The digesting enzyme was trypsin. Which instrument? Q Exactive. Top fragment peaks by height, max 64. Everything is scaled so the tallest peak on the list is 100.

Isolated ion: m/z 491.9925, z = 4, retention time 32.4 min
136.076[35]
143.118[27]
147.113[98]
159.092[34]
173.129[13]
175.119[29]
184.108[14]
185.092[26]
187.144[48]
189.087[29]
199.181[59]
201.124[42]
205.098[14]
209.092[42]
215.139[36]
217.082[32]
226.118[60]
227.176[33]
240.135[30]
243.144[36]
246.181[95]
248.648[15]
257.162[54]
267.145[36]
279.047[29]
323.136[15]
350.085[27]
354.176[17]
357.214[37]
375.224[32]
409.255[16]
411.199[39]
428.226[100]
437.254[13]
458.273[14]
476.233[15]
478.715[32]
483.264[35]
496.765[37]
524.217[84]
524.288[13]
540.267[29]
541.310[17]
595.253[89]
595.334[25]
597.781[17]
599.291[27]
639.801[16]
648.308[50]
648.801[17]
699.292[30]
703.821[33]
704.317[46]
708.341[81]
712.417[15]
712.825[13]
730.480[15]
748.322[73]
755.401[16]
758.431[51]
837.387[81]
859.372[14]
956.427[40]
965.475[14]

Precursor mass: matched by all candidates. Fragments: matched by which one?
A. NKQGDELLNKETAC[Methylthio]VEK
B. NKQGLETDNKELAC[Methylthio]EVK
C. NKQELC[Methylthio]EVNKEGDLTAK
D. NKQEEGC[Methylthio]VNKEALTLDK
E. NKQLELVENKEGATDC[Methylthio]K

Option B. Matched b and y ions per candidate: 6 for A, 15 for B, 2 for C, 3 for D and 2 for E.

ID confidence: very high
Explained peaks:
147.113,y1
189.087,int TD-CO
217.082,int TD
226.118,b2-NH3
243.144,b2
246.181,y2
257.162,int KQ
279.047,int C[Methylthio]E
350.085,int AC[Methylthio]E
354.176,b3-NH3
357.214,y3-H2O
375.224,y3
411.199,b4-NH3
428.226,b4
524.217,y4
524.288,b5-NH3
540.267,y9++
541.310,b5
595.253,y5
597.781,y10++
648.308,y11++
703.821,y12-H2O++
704.317,y12-NH3++
708.341,y6
712.825,y12++
837.387,y7
965.475,y8